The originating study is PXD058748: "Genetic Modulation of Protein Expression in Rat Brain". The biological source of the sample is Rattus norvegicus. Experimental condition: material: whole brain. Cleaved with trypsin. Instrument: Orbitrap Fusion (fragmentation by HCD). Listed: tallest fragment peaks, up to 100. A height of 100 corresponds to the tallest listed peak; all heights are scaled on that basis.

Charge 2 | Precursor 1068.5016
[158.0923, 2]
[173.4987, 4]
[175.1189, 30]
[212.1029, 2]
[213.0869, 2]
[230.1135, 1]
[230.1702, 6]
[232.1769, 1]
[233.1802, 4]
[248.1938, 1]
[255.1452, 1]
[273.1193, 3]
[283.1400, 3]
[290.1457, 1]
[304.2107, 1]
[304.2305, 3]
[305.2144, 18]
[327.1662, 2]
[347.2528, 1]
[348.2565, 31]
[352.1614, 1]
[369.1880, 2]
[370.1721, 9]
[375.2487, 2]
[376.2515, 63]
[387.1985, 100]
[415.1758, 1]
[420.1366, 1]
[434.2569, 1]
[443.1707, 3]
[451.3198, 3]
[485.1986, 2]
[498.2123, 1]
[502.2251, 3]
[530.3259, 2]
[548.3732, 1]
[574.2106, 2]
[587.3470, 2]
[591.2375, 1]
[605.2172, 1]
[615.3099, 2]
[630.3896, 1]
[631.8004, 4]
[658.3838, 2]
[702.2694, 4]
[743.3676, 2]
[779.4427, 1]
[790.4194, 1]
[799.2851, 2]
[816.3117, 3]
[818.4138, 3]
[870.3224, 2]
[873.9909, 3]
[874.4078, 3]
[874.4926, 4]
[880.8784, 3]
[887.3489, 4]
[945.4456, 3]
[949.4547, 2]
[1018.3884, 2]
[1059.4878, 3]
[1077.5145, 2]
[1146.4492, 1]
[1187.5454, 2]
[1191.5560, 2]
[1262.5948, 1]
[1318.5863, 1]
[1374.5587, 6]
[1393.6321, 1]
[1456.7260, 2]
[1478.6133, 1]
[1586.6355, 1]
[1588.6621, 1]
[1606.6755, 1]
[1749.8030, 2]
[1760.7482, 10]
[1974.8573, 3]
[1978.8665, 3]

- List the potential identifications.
  * [TMTpro]-APGGAC[Carbamidomethyl]MQNAMQLDPDR | 99%

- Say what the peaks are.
  175.1189  y1
290.1457  y2
387.1985  y3
502.2251  y4
615.3099  y5
743.3676  y6
874.4078  y7
945.4456  y8
1059.4878  y9
1187.5454  y10
1318.5863  y11
1478.6133  y12
1606.6755  y14
1760.7482  y16
880.8784  y16++
376.2515  b1
530.3259  b3
587.3470  b4
658.3838  b5
818.4138  b6
949.4547  b7
1077.5145  b8
1191.5560  b9
1262.5948  b10
1393.6321  b11
1749.8030  b14
158.0923  y1-NH3
273.1193  y2-NH3
369.1880  y3-H2O
370.1721  y3-NH3
485.1986  y4-NH3
1588.6621  y14-H2O
348.2565  a1
630.3896  a5
790.4194  a6
212.1029  PGG internal
213.0869  DP internal
283.1400  PGGA internal
420.1366  C[Carbamidomethyl]MQ internal
443.1707  PGGAC[Carbamidomethyl] internal
574.2106  PGGAC[Carbamidomethyl]M internal
305.2144  cleaved tag

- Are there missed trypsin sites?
  Missed sites: 0.

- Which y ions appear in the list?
  y1, y2, y3, y4, y5, y6, y7, y8, y9, y10, y11, y12, y14 and y16.